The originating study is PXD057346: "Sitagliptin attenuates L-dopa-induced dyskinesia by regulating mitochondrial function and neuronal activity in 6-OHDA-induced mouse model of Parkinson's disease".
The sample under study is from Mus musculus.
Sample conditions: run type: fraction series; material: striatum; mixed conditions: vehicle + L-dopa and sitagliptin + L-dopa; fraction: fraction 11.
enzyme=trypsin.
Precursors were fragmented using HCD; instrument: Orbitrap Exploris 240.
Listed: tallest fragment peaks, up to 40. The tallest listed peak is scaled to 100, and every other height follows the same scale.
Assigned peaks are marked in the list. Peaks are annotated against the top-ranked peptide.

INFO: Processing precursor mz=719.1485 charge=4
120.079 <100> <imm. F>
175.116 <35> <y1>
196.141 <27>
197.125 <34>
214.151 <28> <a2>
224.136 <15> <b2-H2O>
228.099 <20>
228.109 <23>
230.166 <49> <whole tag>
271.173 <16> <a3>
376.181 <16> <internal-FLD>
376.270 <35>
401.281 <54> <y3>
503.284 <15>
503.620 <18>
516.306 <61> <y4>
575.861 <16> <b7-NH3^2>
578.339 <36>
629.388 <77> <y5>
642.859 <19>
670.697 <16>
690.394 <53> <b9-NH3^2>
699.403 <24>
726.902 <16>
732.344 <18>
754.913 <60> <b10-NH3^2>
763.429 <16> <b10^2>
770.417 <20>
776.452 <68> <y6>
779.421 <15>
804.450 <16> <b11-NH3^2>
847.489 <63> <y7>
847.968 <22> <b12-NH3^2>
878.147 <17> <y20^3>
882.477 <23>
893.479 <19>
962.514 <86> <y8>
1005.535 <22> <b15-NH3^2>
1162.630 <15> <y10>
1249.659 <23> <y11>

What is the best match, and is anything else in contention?
QLGPGK[TMT6plex]K[TMT6plex]NDEVSSLDAFLDLIR, 99%

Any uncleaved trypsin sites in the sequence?
Yes, 2: after K6 and K7.